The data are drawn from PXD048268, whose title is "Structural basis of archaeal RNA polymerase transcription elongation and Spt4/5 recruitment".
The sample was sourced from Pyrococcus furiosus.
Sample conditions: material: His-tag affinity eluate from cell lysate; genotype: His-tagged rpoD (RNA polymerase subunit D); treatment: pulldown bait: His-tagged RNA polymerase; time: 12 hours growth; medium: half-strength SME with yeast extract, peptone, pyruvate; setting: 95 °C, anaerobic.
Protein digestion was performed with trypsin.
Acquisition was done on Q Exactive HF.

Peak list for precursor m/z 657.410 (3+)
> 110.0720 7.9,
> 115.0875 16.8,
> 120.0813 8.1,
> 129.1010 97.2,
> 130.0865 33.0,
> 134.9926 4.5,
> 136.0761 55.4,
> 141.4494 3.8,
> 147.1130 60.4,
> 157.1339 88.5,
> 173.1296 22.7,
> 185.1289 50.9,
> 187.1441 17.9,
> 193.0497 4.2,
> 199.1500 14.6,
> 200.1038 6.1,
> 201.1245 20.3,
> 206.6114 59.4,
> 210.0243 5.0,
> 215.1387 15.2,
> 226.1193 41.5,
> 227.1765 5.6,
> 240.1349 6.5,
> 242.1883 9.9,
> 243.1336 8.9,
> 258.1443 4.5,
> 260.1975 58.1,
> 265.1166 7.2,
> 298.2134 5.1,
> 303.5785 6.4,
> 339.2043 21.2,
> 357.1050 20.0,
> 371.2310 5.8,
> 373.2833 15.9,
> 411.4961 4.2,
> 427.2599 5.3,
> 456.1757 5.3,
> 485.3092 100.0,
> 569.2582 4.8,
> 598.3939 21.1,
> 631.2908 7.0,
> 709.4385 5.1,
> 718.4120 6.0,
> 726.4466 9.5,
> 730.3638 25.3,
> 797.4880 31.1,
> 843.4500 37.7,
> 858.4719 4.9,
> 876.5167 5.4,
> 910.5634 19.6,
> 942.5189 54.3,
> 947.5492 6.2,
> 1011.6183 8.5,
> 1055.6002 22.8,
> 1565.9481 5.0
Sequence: ALLEKYKITLAQLPQIK
Chance of being right: 0.99
Other contenders: none
Modifications: none; Calculated monoisotopic mass: 1969.1976 Da; Source protein: DNA-directed RNA polymerase subunit Rpo5 (rpo5, Q8U0M2); Residues: 28-44; Measured neutral mass: 1969.208 Da
Labelled peaks: 147.11 is y1 +K, 260.20 is y2 +I, 485.31 is y4 +PQ, 598.39 is y5 +L, 726.45 is y6 +Q, 797.49 is y7 +A, 1011.62 is y9 +TL, 185.13 is b2 +AL, 298.21 is b3 +L, 427.26 is b4 +E, 718.41 is b6 +KY, 129.10 is y1-18, 130.09 is y1-17, 242.19 is y2-18, 371.23 is y3-17, 1565.95 is b14-17, 157.13 is a2, 187.14 is int. IT-28, 200.10 is int. AQ, 215.14 is int. IT, 226.12 is int. PQ, 227.18 is int. LL, 240.13 is int. EK-18, 243.13 is int. LE, 258.14 is int. EK, 339.20 is int. QLP, 136.08 is Y immonium